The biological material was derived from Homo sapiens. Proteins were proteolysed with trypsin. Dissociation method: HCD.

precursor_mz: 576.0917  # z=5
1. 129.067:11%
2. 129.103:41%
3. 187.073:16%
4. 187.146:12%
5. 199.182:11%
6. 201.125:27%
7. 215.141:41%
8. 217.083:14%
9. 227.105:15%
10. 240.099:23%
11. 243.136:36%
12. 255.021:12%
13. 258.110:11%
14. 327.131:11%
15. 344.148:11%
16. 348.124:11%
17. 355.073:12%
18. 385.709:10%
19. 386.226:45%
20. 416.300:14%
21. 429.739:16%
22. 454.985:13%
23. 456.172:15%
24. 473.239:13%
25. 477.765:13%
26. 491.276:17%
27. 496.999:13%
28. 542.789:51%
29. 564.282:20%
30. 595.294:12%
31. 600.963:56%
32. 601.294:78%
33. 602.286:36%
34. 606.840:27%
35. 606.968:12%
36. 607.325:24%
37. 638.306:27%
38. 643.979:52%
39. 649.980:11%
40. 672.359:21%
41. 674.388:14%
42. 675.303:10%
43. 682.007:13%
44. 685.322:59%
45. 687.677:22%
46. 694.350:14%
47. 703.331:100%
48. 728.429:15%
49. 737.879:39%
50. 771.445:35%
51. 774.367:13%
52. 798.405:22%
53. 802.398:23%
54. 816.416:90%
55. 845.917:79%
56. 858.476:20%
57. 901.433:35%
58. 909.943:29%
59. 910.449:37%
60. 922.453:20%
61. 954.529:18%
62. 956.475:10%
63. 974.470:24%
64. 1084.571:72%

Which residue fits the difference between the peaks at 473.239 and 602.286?
gap=129.047; residue=glutamate (E); residue mass=129.043

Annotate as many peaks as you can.
416.300 (y3 +IRK), 674.388 (y5 +EE), 771.445 (y6 +P), 386.226 (y6^2+), 858.476 (y7 +S), 429.739 (y7^2+), 1084.571 (y9 +PE), 542.789 (y9^2+), 606.840 (y10^2+ +K), 672.359 (y11^2+ +M), 737.879 (y12^2+ +M), 802.398 (y13^2+ +E), 845.917 (y14^2+ +S), 564.282 (y14^3+), 909.943 (y15^2+ +Q), 606.968 (y15^3+), 974.470 (y16^2+ +E), 649.980 (y16^3+), 687.677 (y17^3+ +L), 473.239 (b4), 602.286 (b5 +E), 703.331 (b6 +T), 816.416 (b7 +I), 129.103 (y1-18), 901.433 (y15-17^2+), 685.322 (b6-18), 798.405 (b7-18), 187.146 (int TI-28), 215.141 (int TI), 217.083 (int SE), 227.105 (int PE), 240.099 (int EQ-18), 243.136 (int LE), 258.110 (int EQ), 348.124 (int SEM), 910.449 (y15^2+ isotope)

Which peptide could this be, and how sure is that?
KTNEETILEQSEMMKPESPEEIRK (99%)

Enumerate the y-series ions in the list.
y3, y5, y6, y7, y9, y10, y11, y12, y13, y14, y15, y16 and y17.

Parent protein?
Sterile alpha motif domain-containing protein 15 (SAMD15, Q9P1V8), residues 343 to 366.

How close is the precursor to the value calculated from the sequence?
Error +9.6 ppm vs. calculated m/z 576.0861.